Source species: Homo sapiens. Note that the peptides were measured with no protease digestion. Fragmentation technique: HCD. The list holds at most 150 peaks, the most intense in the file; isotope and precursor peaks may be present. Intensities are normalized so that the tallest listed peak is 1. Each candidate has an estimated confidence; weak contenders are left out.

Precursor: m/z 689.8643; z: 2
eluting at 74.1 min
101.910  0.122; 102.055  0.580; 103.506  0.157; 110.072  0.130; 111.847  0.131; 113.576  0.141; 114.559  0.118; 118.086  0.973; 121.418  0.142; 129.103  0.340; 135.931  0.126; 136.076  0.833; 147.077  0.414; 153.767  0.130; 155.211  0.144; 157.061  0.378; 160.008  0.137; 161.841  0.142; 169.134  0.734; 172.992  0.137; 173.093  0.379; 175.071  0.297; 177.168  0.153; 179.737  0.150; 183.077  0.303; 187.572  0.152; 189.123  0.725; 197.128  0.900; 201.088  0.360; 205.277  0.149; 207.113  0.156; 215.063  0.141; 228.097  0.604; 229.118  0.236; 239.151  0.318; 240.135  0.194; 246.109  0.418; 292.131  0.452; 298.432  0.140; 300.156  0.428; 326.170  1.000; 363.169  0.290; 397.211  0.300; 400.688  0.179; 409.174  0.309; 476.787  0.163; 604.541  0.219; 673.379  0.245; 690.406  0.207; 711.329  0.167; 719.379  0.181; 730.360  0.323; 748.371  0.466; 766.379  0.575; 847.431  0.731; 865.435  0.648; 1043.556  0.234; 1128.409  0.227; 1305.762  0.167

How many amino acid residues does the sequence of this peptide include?
Residues: 13.

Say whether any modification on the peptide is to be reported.
Nope.

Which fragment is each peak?
y1 +V 118.086
y2 +A 189.123
b2 +SS 175.071
b3 +A 246.109
b4 +Y 409.174
b7 +QKT 766.379
b8 +V 865.435
y3-H2O 300.156
b2-H2O 157.061
b3-H2O 228.097
b7-H2O 748.371
b8-H2O 847.431
b10-H2O 1043.556
a2 147.077
int. VP-CO 169.134
int. EA-CO 173.093
int. EA-H2O 183.077
int. VP 197.128
int. EA 201.088
int. VE 229.118
int. YQ 292.131
int. PVE 326.170
int. AYQ 363.169
int. PVEA 397.211
immonium E 102.055
immonium Y 136.076

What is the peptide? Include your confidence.
SSAYQKTVPVEAV - confident, 99%

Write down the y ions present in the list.
y1 and y2.

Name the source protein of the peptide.
Src substrate cortactin (CTTN, Q14247), residues 331 to 343.